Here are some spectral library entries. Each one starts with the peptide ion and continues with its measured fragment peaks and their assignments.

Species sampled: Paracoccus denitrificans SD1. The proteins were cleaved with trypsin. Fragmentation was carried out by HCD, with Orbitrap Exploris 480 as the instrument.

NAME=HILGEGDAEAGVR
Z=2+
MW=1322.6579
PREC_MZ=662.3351
mass/charge    height         annotation
============================================
97.362         38
106.716        21
110.072        496            imm. H
119.272        21
119.282        46
119.393        18
138.066        60
147.114        10
175.119        68             y(1)
178.134        55
195.088        12
199.180        26
206.128        23
213.086        11
223.155        1000           a(2)
251.150        675            b(2)
322.150        12
332.207        19
346.223        245            b(3)-H2O
350.219        84
364.234        83             b(3)
396.196        10
402.245        79             y(4)
407.240        36
421.256        19             b(4)
422.215        24
432.199        52
450.207        31
550.298        30             b(5)
563.291        31
573.311        21
591.323        12
602.326        137            y(6)
616.357        43
634.369        94
644.353        97
653.328        21             prec-H2O(2+)
722.344        11             b(7)
774.372        97             y(8)
837.388        24
903.420        44             y(9)
960.438        367            y(10)
1073.522       950            y(11)
1073.728       12
1186.604       142            y(12)
//
Posterior probability: 99%

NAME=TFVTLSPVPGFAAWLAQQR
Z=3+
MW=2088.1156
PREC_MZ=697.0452
mass/charge    height         annotation
============================================
155.081        260            internal PG
159.092        455            imm. W
159.113        156
169.133        161            internal PV-CO
175.119        206            y(1)
177.102        45
185.092        63             internal SP
187.086        38
187.107        40
197.128        75             internal PV
201.123        68             internal VT
215.139        72             internal TL
221.128        749            a(2)
249.124        536            b(2)
258.453        31
274.155        139
284.159        50             internal SPV
286.148        43             y(2)-NH3
298.174        41             internal LSP
302.087        28
302.149        191            internal PGF
303.175        82             y(2)
334.156        36
345.192        73
348.191        192            b(3)
373.186        227            internal PGFA
385.515        49
392.708        46             y(6)-NH3(2+)
401.222        50             y(6)(2+)
431.234        364            y(3)
442.230        37
444.224        206            internal PGFAA
445.237        39
449.238        60             b(4)
482.724        35
485.246        43             y(4)-NH3
498.290        42
502.272        1000           y(4)
518.265        57
544.317        151            b(5)-H2O
545.310        40
562.321        42             b(5)
613.329        50
615.357        669            y(5)
622.830        373            y(11)(2+)
630.307        39             internal PGFAAW
631.341        78             b(6)-H2O
649.351        70             b(6)
728.383        52
743.391        39
801.437        749            y(6)
845.472        58             b(8)
872.474        456            y(7)
943.515        264            y(8)
970.525        39
1147.599       237            y(10)
1149.624       43
1244.653       600            y(11)
1288.703       65             b(13)
1441.818       46
//
Posterior probability: 99%

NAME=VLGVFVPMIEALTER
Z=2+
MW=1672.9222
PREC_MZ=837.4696
mass/charge    height         annotation
============================================
117.729        49
117.840        12
120.081        77             imm. F
129.102        51
136.075        22
145.077        11
175.119        44             y(1)
185.165        110            a(2)
197.130        13             internal VP
212.103        11
213.159        126            b(2)
229.099        13             internal PM
242.187        11             a(3)
247.144        49             internal VF
267.208        12
270.181        228            b(3)
304.164        96             y(2)
341.255        121            a(4)
346.214        37             internal VFV
369.248        97             b(4)
375.241        17
389.258        17
403.234        122            internal GVFV
417.248        94             internal LGVF
423.296        35
468.320        18
471.295        49
488.322        92             a(5)
502.302        42
516.318        116            b(5)
530.277        47             y(9)(2+)
542.264        12             internal PMIEA
570.272        11
570.366        24
587.391        43             a(6)
589.325        11             y(5)
615.387        22             b(6)
673.890        10
718.376        14             y(6)
831.451        17             y(7)
864.460        11
962.498        13             y(8)
1042.549       14
1059.315       19
1059.550       1000           y(9)
1059.784       19
1158.621       140            y(10)
1299.615       11
1305.688       321            y(11)
1404.767       17             y(12)
1461.772       109            y(13)
//
Posterior probability: 99%

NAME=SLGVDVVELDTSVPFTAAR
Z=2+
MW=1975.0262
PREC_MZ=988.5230
mass/charge    height         annotation
============================================
136.076        27
145.185        29
159.091        28
169.097        36
173.129        184            a(2)
175.119        171            y(1)
201.123        170            b(2)
211.144        44
215.103        35             internal VD
223.812        27
227.103        37
245.131        46             internal PF
246.155        35             y(2)
258.144        319            b(3)
272.123        107            internal GVD
314.172        37             internal VDV
315.167        31
329.217        135            a(4)
339.202        40             b(4)-H2O
343.201        43
357.214        59             b(4)
371.192        120            internal GVDV
385.207        45             internal LGVD
426.238        44
436.215        30
437.202        137
437.309        31
441.269        31             internal VVEL
443.214        41             internal DVVE
454.230        237            b(5)-H2O
456.283        31
472.242        292            b(5)
490.262        28
543.311        168            a(6)
553.298        188            b(6)-H2O
557.302        38
571.310        238            b(6)
596.302        34
645.335        45             y(6)-NH3
652.362        48             b(7)-H2O
662.362        1000           y(6)
670.367        37
684.208        28
700.344        43
709.333        134
761.429        162            y(7)
799.427        49             b(8)
848.464        197            y(8)
864.435        33
874.430        34
949.508        455            y(9)
956.475        37
979.967        37
980.453        62
1046.514       42
1064.537       614            y(10)
1177.621       398            y(11)
1288.661       122            y(12)-H2O
1306.664       787            y(12)
1405.733       607            y(13)
1414.622       36
1504.800       116            y(14)
1505.802       125            y(14) isotope
1619.825       294            y(15)
//
Posterior probability: 99%

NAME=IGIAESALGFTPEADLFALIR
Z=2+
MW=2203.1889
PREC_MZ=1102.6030
mass/charge    height         annotation
============================================
161.075        27
161.087        42
169.134        45
175.119        116            y(1)
197.128        37
201.087        97             internal AE
204.135        48
211.143        28
227.103        25             internal PE
242.151        44             internal GIA
275.172        26
284.196        47             b(3)
288.203        29             y(2)
311.171        34
326.172        37
327.239        34             a(4)
341.146        31
343.198        41
355.236        52             b(4)
359.153        32             internal AESA
371.193        57             internal GIAE
401.286        39             y(3)
414.272        28
420.916        29
424.259        107
452.213        167
456.284        51             a(5)
470.225        151
472.326        30             y(4)
484.282        29             b(5)
495.296        45
511.250        58
526.289        30
529.263        179
541.260        235
559.325        48
597.325        39
600.278        55
606.323        38
614.347        57             y(11)-H2O(2+)
624.334        108            b(7)-H2O
631.338        31
642.342        204            b(7)
699.367        48
702.375        27
725.860        38
732.474        191            y(6)
755.426        47             b(8)
887.501        52
917.426        32
987.476        34
1134.539       33
1144.633       791            y(10)
1201.666       42
1245.681       541            y(11)
1361.687       35
1392.736       245            y(12)
1393.753       279
1449.773       1000           y(13)
1562.855       356            y(14)
1633.878       196            y(15)
1720.918       227            y(16)
1849.978       46             y(17)
1999.006       46
//
Posterior probability: 99%